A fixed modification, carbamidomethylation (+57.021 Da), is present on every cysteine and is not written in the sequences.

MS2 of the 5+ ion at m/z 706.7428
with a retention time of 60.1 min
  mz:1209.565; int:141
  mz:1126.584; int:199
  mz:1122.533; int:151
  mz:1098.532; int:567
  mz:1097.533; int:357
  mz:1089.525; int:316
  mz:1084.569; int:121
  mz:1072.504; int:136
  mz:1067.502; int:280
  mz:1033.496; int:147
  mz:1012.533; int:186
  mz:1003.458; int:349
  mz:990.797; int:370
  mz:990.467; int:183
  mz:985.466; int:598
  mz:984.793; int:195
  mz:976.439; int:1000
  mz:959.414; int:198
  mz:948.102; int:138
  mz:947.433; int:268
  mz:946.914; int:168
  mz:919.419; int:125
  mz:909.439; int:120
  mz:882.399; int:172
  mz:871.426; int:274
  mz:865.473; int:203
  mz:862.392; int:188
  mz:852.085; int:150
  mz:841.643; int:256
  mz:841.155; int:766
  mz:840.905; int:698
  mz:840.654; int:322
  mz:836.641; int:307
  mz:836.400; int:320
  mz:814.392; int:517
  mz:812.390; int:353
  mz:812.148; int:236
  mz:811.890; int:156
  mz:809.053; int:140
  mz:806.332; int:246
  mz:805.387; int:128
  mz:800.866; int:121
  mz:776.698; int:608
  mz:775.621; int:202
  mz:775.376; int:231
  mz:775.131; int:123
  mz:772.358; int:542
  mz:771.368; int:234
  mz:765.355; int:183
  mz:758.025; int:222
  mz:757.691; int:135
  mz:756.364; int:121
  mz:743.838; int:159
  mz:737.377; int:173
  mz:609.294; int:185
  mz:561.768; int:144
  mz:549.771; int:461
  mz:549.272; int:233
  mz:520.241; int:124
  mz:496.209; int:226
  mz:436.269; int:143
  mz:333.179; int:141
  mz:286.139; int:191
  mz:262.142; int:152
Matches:
- GIDFKEDGNILGHKLEYNYNSHNVYIM[Dioxidation]ADK, 90%
Mods: dioxidation on M27
Explained intensity: 49%
Cleavages seen: 22 of 29
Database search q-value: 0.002
Protein match: Green fluorescent protein (GFP, P42212)
Species: Aequorea victoria
Stretches of unproven order: G1-D3, F4-K5, E6-G8, Y19-N20, D29-K30
What each peak is:
y(2) 262.142
b(3) 286.139
y(3) 333.179
internal LGHK 436.269
y(4) 496.209
internal DFKE 520.241
y(9)++ 561.768
y(5) 609.294
y(12)++ 743.838
y(18)+++ 757.691
y(18)+++ 13C 758.025
y(6) 772.358
y(19)+++ 776.698
y(13)++ 800.866
y(20)+++ 814.392
y(21)+++ 852.085
b(8) 862.392
y(7) 871.426
y(14)++ 882.399
y(15)++ 946.914
b(9)-NH3 959.414
b(9) 976.439
y(8) 985.466
y(25)+++ 990.467
y(25)+++ 13C 990.797
y(16)++ 1003.458
y(17)++ 1067.502
b(10)-NH3 1072.504
b(10) 1089.525
y(9) 1122.533
y(10) 1209.565

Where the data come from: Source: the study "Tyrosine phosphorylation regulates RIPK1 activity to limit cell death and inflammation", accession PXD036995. Species sampled: Homo sapiens. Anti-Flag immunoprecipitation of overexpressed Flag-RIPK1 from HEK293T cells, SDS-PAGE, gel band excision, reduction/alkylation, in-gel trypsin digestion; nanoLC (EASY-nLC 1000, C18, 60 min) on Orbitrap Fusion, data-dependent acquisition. Conditions of this sample: strain: HEK293T; material: cells; genotype: overexpression of Flag-tagged human RIPK1; treatment: anti-Flag pull-down of Flag-RIPK1; extract: anti-Flag immunoprecipitate, in-gel tryptic digest. The digesting enzyme was trypsin. Tandem mass spectra were obtained on Orbitrap Fusion by means of HCD fragmentation.